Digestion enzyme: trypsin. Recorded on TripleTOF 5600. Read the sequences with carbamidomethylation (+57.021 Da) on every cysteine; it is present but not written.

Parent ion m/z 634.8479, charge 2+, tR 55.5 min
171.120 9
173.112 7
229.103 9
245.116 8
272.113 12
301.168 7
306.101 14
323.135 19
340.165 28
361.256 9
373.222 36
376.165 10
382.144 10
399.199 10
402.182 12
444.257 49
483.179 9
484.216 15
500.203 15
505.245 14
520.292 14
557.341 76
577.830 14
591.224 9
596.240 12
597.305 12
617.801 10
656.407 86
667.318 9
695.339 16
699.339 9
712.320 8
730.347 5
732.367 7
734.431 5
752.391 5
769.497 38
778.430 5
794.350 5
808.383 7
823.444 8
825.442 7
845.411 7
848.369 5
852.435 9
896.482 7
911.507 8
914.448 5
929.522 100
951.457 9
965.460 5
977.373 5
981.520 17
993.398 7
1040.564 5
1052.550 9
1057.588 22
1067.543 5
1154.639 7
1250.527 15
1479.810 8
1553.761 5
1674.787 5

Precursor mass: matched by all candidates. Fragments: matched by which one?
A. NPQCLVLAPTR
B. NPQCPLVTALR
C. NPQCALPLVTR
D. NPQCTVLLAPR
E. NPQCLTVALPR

A; NPQCLVLAPTR. Matching the b and y ions to the spectrum gives 12 for A, 6 for B, 6 for C, 6 for D and 7 for E.

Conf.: confident, 99%
Fragment matches: 929.522 (y8) | 656.407 (y6) | 557.341 (y5) | 444.257 (y4) | 769.497 (y7) | 373.222 (y3) | 340.165 (b3) | 1057.588 (y9) | 323.135 (b3-NH3) | 500.203 (b4) | 577.830 (y10(2+)) | 520.292 (y9-H2O(2+)) | 596.240 (b5-NH3) | 402.182 (internal QCL) | 911.507 (y8-H2O) | 825.442 (b7) | 1154.639 (y10) | 896.482 (b8) | 1040.564 (y9-NH3)